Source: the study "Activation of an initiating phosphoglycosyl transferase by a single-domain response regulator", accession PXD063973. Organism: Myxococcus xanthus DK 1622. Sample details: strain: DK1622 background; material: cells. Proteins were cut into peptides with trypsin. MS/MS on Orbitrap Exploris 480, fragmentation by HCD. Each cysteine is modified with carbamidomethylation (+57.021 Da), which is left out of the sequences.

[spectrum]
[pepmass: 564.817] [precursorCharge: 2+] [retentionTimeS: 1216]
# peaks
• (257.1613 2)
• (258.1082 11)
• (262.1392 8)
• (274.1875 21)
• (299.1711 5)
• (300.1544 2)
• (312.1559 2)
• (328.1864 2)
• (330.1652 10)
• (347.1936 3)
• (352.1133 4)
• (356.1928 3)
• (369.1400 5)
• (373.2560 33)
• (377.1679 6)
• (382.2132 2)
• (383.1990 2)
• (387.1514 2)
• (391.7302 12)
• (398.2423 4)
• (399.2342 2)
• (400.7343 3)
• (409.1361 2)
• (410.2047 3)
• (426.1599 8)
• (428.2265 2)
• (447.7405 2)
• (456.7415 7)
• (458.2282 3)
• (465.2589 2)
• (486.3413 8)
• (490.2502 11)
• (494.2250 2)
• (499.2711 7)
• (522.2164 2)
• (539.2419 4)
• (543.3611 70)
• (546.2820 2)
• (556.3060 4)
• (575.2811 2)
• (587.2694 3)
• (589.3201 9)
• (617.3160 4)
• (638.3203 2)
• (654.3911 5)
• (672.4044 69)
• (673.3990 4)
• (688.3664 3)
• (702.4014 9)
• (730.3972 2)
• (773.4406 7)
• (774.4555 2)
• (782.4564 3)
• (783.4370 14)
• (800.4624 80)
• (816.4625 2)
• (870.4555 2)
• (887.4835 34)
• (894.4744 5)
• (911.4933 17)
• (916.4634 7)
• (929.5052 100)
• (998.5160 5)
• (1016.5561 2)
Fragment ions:
- 262.1392: y2
- 377.1679: y3
- 490.2502: y4
- 589.3201: y5
- 702.4014: y6
- 773.4406: y7
- 887.4835: y8
- 356.1928: b3
- 870.4555: y8-NH3
- 998.5160: y9-NH3
- 499.2711: y9-H2O²⁺
- 410.2047: b4-NH3
- 556.3060: prec-NH3²⁺
ID: LQNALVIDDK
ID confidence: almost certain
Alternative assignments: none in contention
Elemental formula: C49H85N13O17
Calculated mass: 1127.6186 Da
Matched intensity: 16%
Backbone bonds with an ion: 7 of 9
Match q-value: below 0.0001
Protein: Large ribosomal subunit protein uL4 (rplD, Q1D774)
Species: Myxococcus xanthus
Observed mass: 1127.619 Da